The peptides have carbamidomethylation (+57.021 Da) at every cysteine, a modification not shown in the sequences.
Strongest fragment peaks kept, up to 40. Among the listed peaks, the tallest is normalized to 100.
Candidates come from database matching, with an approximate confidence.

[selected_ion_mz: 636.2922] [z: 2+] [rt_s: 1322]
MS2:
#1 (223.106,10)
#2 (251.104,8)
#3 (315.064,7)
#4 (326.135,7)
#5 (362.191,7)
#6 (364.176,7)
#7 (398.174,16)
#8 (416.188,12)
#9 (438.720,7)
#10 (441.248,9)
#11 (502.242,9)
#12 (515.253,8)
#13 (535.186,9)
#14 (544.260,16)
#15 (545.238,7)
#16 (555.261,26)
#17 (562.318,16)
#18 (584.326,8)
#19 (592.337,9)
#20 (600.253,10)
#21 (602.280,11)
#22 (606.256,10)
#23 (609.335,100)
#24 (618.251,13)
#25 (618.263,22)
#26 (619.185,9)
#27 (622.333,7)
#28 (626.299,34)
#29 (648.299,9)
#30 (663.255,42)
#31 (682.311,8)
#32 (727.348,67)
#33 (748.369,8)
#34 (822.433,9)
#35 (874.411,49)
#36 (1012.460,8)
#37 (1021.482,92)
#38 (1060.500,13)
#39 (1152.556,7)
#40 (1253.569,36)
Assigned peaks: 555.261 -> y4; 626.299 -> y5 +A; 727.348 -> y6 +T; 364.176 -> y6²⁺; 874.411 -> y7 +F; 1021.482 -> y8 +F; 251.104 -> b2 +SY; 398.174 -> b3 +F; 545.238 -> b4 +F; 502.242 -> y8-H2O²⁺; 223.106 -> a2
Rank 1: SYFFTAHENR - secure
Molecular formula: C58H78N16O17
Calculated monoisotopic mass: 1270.5731 Da
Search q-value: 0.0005
Protein match: Cell shape-determining protein MreC (mreC, B8H610)
Residues: 81-90
Neutral mass: 1270.570 Da
Order not fixed by the main ion series: S1-Y2, H7-R10

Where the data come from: This one is from Caulobacter vibrioides NA1000. Recorded for this sample: strain: NA1000; medium: PYE. Cleaved with trypsin. The instrument in this experiment was timsTOF Pro.